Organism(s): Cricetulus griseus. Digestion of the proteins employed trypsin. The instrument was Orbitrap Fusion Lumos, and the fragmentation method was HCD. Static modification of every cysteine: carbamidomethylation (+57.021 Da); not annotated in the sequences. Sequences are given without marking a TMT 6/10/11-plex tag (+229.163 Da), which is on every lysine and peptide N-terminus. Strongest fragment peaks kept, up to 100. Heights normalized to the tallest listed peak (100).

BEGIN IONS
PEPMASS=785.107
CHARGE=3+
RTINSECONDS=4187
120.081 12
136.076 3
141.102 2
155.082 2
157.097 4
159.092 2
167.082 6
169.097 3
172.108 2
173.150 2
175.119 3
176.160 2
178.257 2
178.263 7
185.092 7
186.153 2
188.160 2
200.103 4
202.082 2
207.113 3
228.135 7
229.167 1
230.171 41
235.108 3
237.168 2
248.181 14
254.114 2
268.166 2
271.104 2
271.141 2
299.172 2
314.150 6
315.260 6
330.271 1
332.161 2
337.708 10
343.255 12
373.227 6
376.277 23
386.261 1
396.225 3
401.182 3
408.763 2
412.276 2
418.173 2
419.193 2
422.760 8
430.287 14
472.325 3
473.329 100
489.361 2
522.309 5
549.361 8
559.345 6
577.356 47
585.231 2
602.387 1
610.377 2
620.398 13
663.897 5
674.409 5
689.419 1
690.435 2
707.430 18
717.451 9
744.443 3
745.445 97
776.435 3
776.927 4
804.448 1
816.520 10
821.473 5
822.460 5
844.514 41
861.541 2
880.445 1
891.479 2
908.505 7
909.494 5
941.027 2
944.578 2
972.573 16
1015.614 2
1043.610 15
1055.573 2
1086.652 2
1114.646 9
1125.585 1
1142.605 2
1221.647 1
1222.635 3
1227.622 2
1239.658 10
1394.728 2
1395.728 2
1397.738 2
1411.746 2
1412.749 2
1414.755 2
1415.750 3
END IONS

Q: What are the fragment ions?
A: y1+ +K (376.277), y2+ +P (473.329), y2++ (237.168), y3+ +F (620.398), y4+ +S (707.430), y5+ +N (821.473), y6+ +S (908.505), y7+ +F (1055.573), y8+ +S (1142.605), y9+ +P (1239.658), b1+ +I (343.255), b2+ +S (430.287), b3+ +F (577.356), b4+ +P (674.409), b5+ +A (745.445), b6+ +V (844.514), b7+ +Q (972.573), b8+ +A (1043.610), b9+ +A (1114.646), y3-H2O+ (602.387), y4-H2O+ (689.419), y5-NH3+ (804.448), y6-NH3+ (891.479), y8-NH3+ (1125.585), y9-H2O+ (1221.647), y9-NH3+ (1222.635), b2-H2O+ (412.276), b3-H2O+ (559.345), a1+ (315.260), a3+ (549.361), a5+ (717.451), a6+ (816.520), a7+ (944.578), a8+ (1015.614), a9+ (1086.652), PA-CO internal (141.102), PS-CO internal (157.097), PS-H2O internal (167.082), PA internal (169.097), QA-CO internal (172.108), PS internal (185.092), QA internal (200.103), SN internal (202.082), SF-CO internal (207.113), VQ internal (228.135), SF internal (235.108), PAV internal (268.166), QAA internal (271.141), AVQ internal (299.172), SFP-H2O internal (314.150), SFP internal (332.161), PAVQ internal (396.225), PSFS internal (419.193), immonium F (120.081), tag ion (230.171)

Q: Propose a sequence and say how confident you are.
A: ISFPAVQAAPSFSNSFPK, secure

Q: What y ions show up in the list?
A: y1, y2, y3, y4, y5, y6, y7, y8 and y9.

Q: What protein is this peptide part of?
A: Tryptophan--tRNA ligase, cytoplasmic (Wars1, A0A8C2MNR7), residues 282 to 299.

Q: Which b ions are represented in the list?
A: b1, b2, b3, b4, b5, b6, b7, b8 and b9.